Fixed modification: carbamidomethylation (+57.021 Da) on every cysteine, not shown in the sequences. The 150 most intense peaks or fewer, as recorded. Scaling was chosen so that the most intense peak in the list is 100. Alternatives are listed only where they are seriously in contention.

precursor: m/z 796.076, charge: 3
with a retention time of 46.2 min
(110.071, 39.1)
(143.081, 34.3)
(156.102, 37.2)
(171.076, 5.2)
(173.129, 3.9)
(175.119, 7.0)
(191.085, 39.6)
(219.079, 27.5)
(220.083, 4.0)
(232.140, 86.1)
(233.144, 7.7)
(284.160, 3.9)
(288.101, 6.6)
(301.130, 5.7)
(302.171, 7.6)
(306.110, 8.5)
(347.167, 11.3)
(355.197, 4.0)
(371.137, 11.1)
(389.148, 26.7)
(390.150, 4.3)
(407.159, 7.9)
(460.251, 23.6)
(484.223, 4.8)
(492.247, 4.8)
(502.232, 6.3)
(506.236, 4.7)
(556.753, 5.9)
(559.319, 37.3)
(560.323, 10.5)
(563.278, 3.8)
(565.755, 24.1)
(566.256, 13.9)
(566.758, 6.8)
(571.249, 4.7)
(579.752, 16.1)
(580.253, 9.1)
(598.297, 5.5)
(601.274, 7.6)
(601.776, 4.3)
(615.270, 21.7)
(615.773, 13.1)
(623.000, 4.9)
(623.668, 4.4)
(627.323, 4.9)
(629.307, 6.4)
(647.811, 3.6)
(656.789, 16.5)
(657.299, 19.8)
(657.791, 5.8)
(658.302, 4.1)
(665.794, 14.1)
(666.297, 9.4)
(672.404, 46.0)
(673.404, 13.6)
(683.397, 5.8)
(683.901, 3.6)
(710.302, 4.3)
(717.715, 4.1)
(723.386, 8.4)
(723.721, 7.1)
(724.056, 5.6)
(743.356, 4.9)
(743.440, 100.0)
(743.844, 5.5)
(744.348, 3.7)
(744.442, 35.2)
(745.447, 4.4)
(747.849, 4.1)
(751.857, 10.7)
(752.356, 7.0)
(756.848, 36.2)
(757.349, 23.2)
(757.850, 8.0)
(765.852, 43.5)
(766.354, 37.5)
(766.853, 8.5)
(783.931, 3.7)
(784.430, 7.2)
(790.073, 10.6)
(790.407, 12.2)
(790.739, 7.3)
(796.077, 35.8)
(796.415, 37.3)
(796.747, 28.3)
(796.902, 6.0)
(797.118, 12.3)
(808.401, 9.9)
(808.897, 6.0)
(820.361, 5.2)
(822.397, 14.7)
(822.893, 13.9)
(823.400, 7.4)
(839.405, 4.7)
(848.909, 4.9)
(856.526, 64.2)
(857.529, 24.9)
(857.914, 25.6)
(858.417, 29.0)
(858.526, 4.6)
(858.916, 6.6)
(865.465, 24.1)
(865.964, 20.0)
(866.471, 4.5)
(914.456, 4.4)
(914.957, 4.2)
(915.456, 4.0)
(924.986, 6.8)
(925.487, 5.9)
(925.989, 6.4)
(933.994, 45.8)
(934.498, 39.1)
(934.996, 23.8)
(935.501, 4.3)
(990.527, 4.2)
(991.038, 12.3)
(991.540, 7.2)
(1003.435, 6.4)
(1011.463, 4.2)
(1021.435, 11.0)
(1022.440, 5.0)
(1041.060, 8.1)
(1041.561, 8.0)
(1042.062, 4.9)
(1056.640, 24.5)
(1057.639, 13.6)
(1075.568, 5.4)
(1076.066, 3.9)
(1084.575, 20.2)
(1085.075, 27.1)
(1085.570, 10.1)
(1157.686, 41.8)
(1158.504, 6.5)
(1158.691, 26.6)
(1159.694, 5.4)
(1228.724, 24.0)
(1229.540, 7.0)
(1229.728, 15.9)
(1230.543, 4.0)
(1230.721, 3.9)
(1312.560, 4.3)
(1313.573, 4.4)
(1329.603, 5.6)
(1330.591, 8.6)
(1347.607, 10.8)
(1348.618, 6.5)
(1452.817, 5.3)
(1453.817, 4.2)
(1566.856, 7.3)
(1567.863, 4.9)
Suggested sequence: SMSTIHYNSHATK(lac)IALVIDGR
Est. probability: 0.75
Precursor neutral mass: 2385.206 Da
Explained peaks: H immonium = 110.07 | y1+ = 175.12 | a2+ = 191.09 | b2+ = 219.08 | b2+ isotope = 220.08 | y2+ = 232.14 | y2+ isotope = 233.14 | internal-TK(lac)-H2O = 284.16 | b3-H2O+ = 288.10 | internal-HY = 301.13 | internal-TK(lac) = 302.17 | b3+ = 306.11 | y3+ = 347.17 | b4-H2O+ = 389.15 | b4-H2O+ isotope = 390.15 | b4+ = 407.16 | y4+ = 460.25 | b5-H2O+ = 502.23 | y5+ = 559.32 | y5+ isotope = 560.32 | b10++ = 579.75 | b10++ isotope = 580.25 | b11++ = 615.27 | b11++ isotope = 615.77 | a6+ = 629.31 | b12-H2O++ = 656.79 | b6+ = 657.30 | b6+ isotope = 658.30 | b12++ = 665.79 | b12++ isotope = 666.30 | y6+ = 672.40 | y6+ isotope = 673.40 | y12++ = 683.40 | y12++ isotope = 683.90 | y19+++ = 723.39 | y19+++ isotope = 723.72 | y19+++ 2nd isotope = 724.06 | y7+ = 743.44 | y7+ isotope = 744.44 | y7+ 2nd isotope = 745.45 | b13-H2O++ = 756.85 | b13-H2O++ isotope = 757.35 | b13-H2O++ 2nd isotope = 757.85 | b13++ = 765.85 | b13++ isotope = 766.35 | b13++ 2nd isotope = 766.85 | y14++ = 783.93 | precursor-H2O+++ = 790.07 | precursor-H2O+++ isotope = 790.41 | precursor-H2O+++ 2nd isotope = 790.74 | precursor+++ = 796.08 | precursor+++ isotope = 796.42 | precursor+++ 2nd isotope = 796.75 | b7+ = 820.36 | b14++ = 822.40 | b14++ isotope = 822.89 | b14++ 2nd isotope = 823.40 | b15-H2O++ = 848.91 | y8+ = 856.53 | y8+ isotope = 857.53 | b15++ = 857.91 | b15++ isotope = 858.42 | y8+ 2nd isotope = 858.53 | b15++ 2nd isotope = 858.92 | y15++ = 865.47 | y15++ isotope = 865.96 | y15++ 2nd isotope = 866.47 | b16++ = 914.46 | b16++ isotope = 914.96 | b16++ 2nd isotope = 915.46 | y16-H2O++ = 924.99 | y16-H2O++ isotope = 925.49 | y16-H2O++ 2nd isotope = 925.99 | y16++ = 933.99 | y16++ isotope = 934.50 | y16++ 2nd isotope = 935.00 | y16++ 3rd isotope = 935.50 | y17++ = 990.53 | b9-H2O+ = 1003.44 | b9+ = 1021.44 | b9+ isotope = 1022.44 | y18++ = 1041.06 | y18++ isotope = 1041.56 | y18++ 2nd isotope = 1042.06 | y9+ = 1056.64 | y9+ isotope = 1057.64 | y19-H2O++ = 1075.57 | y19-H2O++ isotope = 1076.07 | y19++ = 1084.58 | y19++ isotope = 1085.08 | y19++ 2nd isotope = 1085.57 | y10+ = 1157.69 | b10+ = 1158.50 | y10+ isotope = 1158.69 | y10+ 2nd isotope = 1159.69 | y11+ = 1228.72 | b11+ = 1229.54 | y11+ isotope = 1229.73 | b11+ isotope = 1230.54 | y11+ 2nd isotope = 1230.72 | b12+ = 1330.59 | y13+ = 1452.82 | y13+ isotope = 1453.82 | y14+ = 1566.86 | y14+ isotope = 1567.86

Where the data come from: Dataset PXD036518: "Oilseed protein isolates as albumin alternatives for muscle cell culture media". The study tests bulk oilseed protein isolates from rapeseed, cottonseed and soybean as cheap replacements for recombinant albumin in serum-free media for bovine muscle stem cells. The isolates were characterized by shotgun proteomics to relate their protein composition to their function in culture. Sample details: organism: Glycine max; material: soybean protein isolate; extract: alkaline extraction, acid precipitation, soluble at pH 7.2, ultrafiltration 3 kDa. Cleavage enzyme: trypsin. Acquisition: HCD on Orbitrap Exploris 480.